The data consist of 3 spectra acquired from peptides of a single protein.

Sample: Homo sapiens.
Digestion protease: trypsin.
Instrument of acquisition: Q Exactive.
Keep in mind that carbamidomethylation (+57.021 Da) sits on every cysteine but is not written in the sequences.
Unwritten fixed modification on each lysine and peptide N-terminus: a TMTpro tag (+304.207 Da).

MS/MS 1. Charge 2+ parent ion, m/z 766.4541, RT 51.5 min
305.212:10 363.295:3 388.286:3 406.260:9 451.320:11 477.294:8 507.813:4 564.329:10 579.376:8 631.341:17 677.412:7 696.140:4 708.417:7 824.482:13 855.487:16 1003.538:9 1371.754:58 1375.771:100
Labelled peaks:
451.320,y1
579.376,y2
708.417,y3
855.487,y4
406.260,b1
477.294,b2
564.329,b3
677.412,b4
824.482,b5
305.212,whole tag
Sequence: TASLFEQK
Match confidence: almost certain, 99%

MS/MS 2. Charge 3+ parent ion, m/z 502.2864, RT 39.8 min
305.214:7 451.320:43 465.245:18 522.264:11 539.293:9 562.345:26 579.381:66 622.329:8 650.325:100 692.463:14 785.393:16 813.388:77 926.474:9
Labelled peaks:
451.320,y1
579.381,y2
692.463,y3
465.245,b1
522.264,b2
650.325,b3
813.388,b4
926.474,b5
622.329,a3
785.393,a4
305.214,whole tag
Sequence: CGQYIQK
Match confidence: almost certain, 99%

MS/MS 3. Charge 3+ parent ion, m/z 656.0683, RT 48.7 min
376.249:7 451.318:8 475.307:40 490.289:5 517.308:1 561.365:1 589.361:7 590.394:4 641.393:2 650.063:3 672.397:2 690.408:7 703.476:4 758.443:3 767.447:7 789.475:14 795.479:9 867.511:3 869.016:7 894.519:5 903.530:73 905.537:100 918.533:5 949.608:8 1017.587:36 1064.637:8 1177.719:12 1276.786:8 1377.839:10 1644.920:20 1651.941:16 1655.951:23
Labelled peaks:
451.318,y1
949.608,y5
475.307,y5++
1064.637,y6
1177.719,y7
1276.786,y8
1377.839,y9
376.249,b1
490.289,b2
589.361,b3
690.408,b4
789.475,b5
1017.587,b7
758.443,b11++
590.394,y2-NH3
703.476,y3-NH3
672.397,b4-H2O
561.365,a3
650.063,precursor-H2O+++
Sequence: ANVTVLDTQIRK
Match confidence: almost certain, 99%

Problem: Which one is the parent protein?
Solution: Myoferlin (MYOF, Q9NZM1).